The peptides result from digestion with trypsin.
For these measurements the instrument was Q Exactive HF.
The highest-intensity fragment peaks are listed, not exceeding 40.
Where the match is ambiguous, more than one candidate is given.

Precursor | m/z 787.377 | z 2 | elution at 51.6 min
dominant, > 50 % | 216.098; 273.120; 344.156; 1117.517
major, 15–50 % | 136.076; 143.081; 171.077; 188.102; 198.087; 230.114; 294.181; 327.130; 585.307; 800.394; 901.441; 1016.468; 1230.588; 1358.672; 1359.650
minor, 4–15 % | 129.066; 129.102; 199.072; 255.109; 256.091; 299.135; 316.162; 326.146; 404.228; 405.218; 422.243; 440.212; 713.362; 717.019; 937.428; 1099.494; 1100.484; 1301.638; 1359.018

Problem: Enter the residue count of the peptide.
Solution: 14 residues long.

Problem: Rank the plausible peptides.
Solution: NTGALTDTSQYQFK (prob. 0.99)

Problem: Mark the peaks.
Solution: {"GA internal": 129.066, "y1-H2O": 129.102, "imm(Y)": 136.076, "a2": 188.102, "b2-H2O": 198.087, "b2-NH3": 199.072, "b2": 216.098, "TGA internal": 230.114, "b3-H2O": 255.109, "b3-NH3": 256.091, "b3": 273.120, "y2": 294.181, "a4": 316.162, "b4-H2O": 326.146, "b4-NH3": 327.130, "b4": 344.156, "y3-H2O": 404.228, "y3-NH3": 405.218, "y3": 422.243, "b5-NH3": 440.212, "y4": 585.307, "y5": 713.362, "y6": 800.394, "y7": 901.441, "y8": 1016.468, "y9-NH3": 1100.484, "y9": 1117.517, "y11": 1301.638}

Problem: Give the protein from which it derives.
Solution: Glucosyltransferase-S (gtfD, P49331), residues 208 to 221.

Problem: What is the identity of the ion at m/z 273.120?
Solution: Identity of m/z 273.120: b3 - the first 3 residues (NTG), charge 1+.

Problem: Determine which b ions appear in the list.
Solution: b2, b3 and b4.